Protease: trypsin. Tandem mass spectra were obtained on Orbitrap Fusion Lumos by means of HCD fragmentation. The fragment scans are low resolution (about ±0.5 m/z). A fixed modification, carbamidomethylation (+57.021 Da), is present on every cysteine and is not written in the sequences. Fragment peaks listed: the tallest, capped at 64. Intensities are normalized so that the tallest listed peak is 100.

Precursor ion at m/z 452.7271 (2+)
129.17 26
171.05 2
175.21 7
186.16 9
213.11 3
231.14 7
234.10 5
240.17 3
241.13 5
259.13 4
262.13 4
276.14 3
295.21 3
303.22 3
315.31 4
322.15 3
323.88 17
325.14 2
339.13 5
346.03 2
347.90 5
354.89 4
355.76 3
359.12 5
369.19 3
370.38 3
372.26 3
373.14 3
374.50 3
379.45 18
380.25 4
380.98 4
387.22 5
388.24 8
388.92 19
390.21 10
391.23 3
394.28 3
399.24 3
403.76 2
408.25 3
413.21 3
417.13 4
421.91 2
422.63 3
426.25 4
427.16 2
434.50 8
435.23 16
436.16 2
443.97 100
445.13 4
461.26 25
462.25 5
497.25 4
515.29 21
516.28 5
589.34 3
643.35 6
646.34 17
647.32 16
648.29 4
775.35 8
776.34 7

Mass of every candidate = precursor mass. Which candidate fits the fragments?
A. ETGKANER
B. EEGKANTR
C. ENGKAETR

B; EEGKANTR. A count of matched b and y ions gives 4 for A, 15 for B and 5 for C.

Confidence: confident, 99%
Identified fragments: parent-H2O(2+) = 443.97, y4 = 461.26, b5 = 515.29, y6 = 646.34, y6(2+) = 323.88, y3 = 390.21, y7 = 775.35, y1 = 175.21, b2-H2O = 241.13, y4 iso1 = 462.25, b5 iso1 = 516.28, b4-H2O = 426.25, b5-H2O = 497.25, y3 iso1 = 391.23, y3-NH3 = 373.14, y5 = 589.34, y2 = 276.14